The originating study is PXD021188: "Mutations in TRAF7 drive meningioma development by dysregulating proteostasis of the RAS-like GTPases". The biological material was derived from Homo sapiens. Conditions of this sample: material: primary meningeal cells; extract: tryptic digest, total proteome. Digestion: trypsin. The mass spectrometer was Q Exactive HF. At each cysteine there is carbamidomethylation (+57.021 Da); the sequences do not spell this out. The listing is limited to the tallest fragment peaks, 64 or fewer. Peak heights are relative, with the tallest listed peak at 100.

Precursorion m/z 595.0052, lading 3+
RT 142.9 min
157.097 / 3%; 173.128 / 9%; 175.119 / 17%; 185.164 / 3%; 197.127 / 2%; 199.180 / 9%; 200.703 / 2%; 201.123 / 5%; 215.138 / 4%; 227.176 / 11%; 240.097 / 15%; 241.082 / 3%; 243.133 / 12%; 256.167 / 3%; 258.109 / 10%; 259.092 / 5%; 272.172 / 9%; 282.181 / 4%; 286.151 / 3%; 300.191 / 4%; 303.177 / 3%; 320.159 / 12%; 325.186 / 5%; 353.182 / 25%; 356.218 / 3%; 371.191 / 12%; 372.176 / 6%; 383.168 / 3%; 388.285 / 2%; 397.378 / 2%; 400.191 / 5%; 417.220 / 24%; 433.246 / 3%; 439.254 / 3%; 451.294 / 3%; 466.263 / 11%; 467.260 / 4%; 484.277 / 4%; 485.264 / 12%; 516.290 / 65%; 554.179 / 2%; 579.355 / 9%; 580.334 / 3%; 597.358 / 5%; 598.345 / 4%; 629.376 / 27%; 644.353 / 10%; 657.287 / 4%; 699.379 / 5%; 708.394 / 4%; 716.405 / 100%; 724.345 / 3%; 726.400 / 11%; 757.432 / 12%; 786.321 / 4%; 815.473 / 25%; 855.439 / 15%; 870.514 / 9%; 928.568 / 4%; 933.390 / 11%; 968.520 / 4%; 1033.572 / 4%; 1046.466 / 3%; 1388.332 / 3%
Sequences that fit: {"EQLLLEELVSLVNQR": "secure, 99%"}
Mods: none
Theoretical neutral mass: 1781.9887 Da
Precursor error: +2.8 ppm
Share of listed intensity explained: 79%
Bond coverage: 13 of 14
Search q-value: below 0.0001
Protein: EH domain-binding protein 1-like protein 1 (EHBP1L1, Q8N3D4)
Location: 1464-1478
Species: Homo sapiens
Neutral mass: 1781.994 Da
Residues whose order the peaks leave open: E1-Q2
What each peak is: 173.128 (internal SL-CO) | 175.119 (y1) | 199.180 (internal LL-CO) | 201.123 (internal SL) | 215.138 (internal LE-CO) | 227.176 (internal LL) | 240.097 (b2-H2O) | 241.082 (b2-NH3) | 243.133 (internal LE) | 258.109 (b2) | 259.092 (internal EE) | 282.181 (internal LVS-H2O) | 286.151 (y2-NH3) | 300.191 (internal LVS) | 303.177 (y2) | 353.182 (b3-H2O) | 356.218 (internal LLE) | 371.191 (b3) | 372.176 (internal LEE) | 400.191 (y3-NH3) | 417.220 (y3) | 466.263 (b4-H2O) | 484.277 (b4) | 485.264 (internal LLEE) | 516.290 (y4) | 579.355 (b5-H2O) | 580.334 (b5-NH3) | 597.358 (b5) | 629.376 (y5) | 699.379 (y6-NH3) | 708.394 (b6-H2O) | 716.405 (y6) | 726.400 (b6) | 815.473 (y7) | 855.439 (b7) | 928.568 (y8) | 968.520 (b8)